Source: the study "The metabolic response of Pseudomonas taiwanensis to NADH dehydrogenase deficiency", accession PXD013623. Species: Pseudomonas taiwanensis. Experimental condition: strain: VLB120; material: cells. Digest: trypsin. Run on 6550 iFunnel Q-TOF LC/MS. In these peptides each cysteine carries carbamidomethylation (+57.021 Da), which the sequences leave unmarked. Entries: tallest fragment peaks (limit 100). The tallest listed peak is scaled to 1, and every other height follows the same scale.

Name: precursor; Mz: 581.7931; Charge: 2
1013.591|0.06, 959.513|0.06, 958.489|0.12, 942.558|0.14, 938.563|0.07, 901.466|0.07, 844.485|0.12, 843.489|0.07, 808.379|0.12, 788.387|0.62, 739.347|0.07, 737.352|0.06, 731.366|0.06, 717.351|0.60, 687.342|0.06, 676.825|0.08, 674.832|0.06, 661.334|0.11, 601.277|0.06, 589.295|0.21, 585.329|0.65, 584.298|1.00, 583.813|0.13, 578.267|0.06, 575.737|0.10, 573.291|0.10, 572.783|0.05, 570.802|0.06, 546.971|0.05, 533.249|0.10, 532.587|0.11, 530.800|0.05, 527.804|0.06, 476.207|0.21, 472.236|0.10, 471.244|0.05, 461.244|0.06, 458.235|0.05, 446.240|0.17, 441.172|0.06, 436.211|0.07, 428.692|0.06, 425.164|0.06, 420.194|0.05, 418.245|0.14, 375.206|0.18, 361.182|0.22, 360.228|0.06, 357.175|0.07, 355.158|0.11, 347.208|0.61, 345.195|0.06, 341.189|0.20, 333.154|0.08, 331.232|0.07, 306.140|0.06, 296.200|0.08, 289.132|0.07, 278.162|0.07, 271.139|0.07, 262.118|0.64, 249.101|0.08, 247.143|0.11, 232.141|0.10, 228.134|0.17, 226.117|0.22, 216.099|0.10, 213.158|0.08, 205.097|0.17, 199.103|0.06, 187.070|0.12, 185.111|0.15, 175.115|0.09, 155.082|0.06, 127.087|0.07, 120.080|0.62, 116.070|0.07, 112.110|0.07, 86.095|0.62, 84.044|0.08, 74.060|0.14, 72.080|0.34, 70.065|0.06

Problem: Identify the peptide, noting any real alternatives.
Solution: {"FGGLAGAIDEGR": "99%"}

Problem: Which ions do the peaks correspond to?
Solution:
232.141: y2
361.182: y3
476.207: y4
589.295: y5
717.351: y7
788.387: y8
901.466: y9
958.489: y10
205.097: b2
262.118: b3
375.206: b4
446.240: b5
471.244: y10-NH3^2
347.208: a4
418.245: a5
572.783: prec-H2O^2
573.291: prec-NH3^2
228.134: int(GGL)
357.175: int(GAID)
84.044: E-H2O immonium
86.095: L/I immonium
120.080: F immonium

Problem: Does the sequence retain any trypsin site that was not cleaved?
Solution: No, none.